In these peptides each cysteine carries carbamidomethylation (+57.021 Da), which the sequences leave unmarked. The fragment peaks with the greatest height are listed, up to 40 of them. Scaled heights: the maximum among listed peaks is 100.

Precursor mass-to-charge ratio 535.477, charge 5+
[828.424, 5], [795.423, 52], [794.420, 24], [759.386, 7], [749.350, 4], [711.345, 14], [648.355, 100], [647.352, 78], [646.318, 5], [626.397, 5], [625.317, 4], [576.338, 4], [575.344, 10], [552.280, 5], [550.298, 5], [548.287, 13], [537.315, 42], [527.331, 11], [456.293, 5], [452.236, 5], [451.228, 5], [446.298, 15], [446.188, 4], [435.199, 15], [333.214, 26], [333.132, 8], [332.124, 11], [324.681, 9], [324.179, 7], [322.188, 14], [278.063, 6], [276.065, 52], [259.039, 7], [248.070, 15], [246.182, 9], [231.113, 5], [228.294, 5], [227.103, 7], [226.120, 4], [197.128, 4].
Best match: SDKDKFQVNLDVQHFAPEEISVK
Estimated probability: 80%
Next best: ADKDKFQVNLDVQHFSPEEISVK, probability 10%
The fragments do not clearly separate these candidates.
Precursor neutral mass: 2672.349 Da
Peak identities under the best match:
ion	m/z
y2+	246.182
y3+	333.214
y4+	446.298
y5+	575.344
b4+	446.188
b13++	759.386
b14+++	552.280
Probable second peptide in the scan: DCFPVEFR, charge 2, m/z 535.24; its peaks: b2+ 276.065, y2+ 322.188, y3+ 451.228, y4+ 550.298, y5+ 647.352, y6+ 794.420

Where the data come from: Organism: Bombyx mori. Experimental condition: material: whole animal; time: egg, freshly laid (white); stage: egg. The digestion used trypsin. The instrument was Orbitrap Exploris 480, and the fragmentation method was HCD.